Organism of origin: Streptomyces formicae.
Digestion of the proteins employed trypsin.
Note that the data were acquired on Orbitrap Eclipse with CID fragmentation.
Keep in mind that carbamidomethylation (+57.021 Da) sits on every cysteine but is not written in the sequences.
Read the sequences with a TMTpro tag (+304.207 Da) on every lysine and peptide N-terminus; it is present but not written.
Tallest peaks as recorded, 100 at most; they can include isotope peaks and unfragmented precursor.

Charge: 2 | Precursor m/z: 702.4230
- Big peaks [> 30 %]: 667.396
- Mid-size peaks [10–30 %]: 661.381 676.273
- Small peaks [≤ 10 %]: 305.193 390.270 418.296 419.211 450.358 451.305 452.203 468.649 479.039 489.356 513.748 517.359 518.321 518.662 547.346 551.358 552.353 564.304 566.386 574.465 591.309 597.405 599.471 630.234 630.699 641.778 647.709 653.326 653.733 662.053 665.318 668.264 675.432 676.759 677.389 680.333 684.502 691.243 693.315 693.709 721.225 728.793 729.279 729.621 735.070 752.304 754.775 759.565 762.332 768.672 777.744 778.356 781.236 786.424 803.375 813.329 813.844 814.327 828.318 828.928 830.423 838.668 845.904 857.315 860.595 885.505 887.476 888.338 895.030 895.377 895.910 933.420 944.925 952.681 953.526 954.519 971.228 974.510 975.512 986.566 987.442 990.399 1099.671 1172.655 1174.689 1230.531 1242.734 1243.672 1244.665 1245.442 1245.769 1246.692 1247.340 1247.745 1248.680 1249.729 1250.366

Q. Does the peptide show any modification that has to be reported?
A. No reportable modification.

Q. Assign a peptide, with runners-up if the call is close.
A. LVGTYDK - 0.99

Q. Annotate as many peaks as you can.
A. 418.296: b1; 451.305: y1; 489.356: a2; 517.359: b2; 675.432: b4; 887.476: y5; 953.526: b6; 954.519: b6 13C; 986.566: y6

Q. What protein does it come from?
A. Aminopeptidase N (KY5_5634, A0A291QGC1), residues 200 to 206.

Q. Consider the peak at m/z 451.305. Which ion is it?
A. The ion at m/z 451.305 is y1, corresponding to the last residue (K), charge 1+.

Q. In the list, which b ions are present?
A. b1, b2, b4 and b6.

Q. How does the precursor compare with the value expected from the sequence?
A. The theoretical value, m/z 702.4231, yields a relative error of -0.2 ppm.